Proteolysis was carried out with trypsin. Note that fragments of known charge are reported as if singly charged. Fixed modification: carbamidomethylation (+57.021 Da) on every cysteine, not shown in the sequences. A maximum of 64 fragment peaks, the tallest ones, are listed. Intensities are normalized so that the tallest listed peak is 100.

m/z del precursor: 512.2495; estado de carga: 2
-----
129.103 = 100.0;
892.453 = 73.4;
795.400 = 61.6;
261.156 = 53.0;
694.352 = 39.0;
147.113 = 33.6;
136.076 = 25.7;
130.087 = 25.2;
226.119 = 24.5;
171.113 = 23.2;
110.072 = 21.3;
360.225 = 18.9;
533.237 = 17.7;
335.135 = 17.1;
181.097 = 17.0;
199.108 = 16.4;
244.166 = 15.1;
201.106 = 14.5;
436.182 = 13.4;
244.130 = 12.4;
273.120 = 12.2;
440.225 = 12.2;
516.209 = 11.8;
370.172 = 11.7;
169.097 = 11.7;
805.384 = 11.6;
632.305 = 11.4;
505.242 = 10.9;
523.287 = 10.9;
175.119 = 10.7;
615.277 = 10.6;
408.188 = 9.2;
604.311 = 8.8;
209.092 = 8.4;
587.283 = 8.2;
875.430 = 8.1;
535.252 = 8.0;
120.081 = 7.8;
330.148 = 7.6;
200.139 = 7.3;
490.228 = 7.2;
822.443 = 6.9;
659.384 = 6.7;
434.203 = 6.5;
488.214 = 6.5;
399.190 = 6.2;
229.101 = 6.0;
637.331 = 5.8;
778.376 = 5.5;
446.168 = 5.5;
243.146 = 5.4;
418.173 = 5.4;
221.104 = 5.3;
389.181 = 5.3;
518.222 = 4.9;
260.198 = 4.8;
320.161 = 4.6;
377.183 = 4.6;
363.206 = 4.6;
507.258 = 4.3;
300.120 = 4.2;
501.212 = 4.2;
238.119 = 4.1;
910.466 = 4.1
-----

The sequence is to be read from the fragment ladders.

The precursor sits at m/z 512.2495 with charge 2+, so the neutral mass is 1022.484 Da.

y-ion series, C-terminus onward, starting at 19.018 (water plus a proton):
y1 147.113: +128.095 = K
y2 261.156: +114.043 = N
y3 360.225: +99.069 = V
y4 523.287: +163.062 = Y
y5 637.331: +114.044 = N
y6 694.352: +57.021 = G
y7 795.400: +101.048 = T
y8 892.453: +97.053 = P
Subtracting the last y ion from MH+: 131.04 = M

Reading the b ions from the N-terminus, with a proton (1.007) as the start:
b2 229.101: +228.094 = maybe D + L/I, or E + V, or M + P, or N + N; order not shown
b3 330.148: +101.047 = T
b5 501.212: +171.064 = maybe G + N; order not shown

The peptide matched here is MPTGNYVNK; its mass is calculated as 1022.486 Da.

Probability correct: 99%
Matched peaks:
y1-18 129.103
y8 892.453
y7 795.400
y2 261.156
y6 694.352
y1 147.113
imm. Y 136.076
y1-17 130.087
internal-PT-28 171.113
y3 360.225
internal-PTGNY 533.237
internal-GNY 335.135
internal-PT-18 181.097
internal-PT 199.108
a2 201.106
internal-TGNY 436.182
y2-17 244.130
internal-TGN 273.120
internal-PTGN 370.172
internal-PTGNYV 632.305
y4 523.287
y8-17 875.430
b3 330.148
internal-GNYV 434.203
b2 229.101
y5 637.331
y7-17 778.376
y2-18 243.146
internal-NYV 377.183
b5 501.212